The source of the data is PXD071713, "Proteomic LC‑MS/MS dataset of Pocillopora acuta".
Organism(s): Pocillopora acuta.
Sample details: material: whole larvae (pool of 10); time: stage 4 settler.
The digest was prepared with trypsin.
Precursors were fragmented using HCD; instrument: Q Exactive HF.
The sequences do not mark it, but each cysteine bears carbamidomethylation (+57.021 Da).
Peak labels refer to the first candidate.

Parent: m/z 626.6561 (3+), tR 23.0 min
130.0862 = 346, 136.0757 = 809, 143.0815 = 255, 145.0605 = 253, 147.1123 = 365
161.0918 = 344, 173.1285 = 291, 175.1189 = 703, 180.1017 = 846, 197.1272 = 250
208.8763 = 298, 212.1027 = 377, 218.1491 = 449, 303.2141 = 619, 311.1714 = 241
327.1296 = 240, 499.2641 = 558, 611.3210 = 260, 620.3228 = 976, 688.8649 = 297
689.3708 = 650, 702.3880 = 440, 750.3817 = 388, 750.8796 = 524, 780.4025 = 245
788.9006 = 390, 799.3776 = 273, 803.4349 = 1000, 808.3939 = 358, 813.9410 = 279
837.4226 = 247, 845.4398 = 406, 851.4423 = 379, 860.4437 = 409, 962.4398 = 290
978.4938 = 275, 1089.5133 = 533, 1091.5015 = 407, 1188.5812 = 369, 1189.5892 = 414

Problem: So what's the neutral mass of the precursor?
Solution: 1876.946 Da, i.e. (m/z − 1.00728) × 3.

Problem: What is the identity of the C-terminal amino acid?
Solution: Arginine, R.

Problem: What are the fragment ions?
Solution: 803.4349 y7 | 136.0757 immonium Y | 175.1189 y1 | 303.2141 y2 | 702.3880 y6 | 845.4398 y15^2 | 788.9006 y14^2 | 161.0918 a2 | 962.4398 b9 | 799.3776 b8

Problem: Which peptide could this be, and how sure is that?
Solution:
- STIGGHVM(ox)YLTGQVDKR	very high

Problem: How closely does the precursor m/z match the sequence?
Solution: Theory gives m/z 626.6561; the error is then 0.0 ppm.

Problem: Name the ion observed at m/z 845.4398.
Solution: m/z 845.4398 is assigned as y15^2, that is, the last 15 residues (IGGHVMYLTGQVDKR), charge 2+.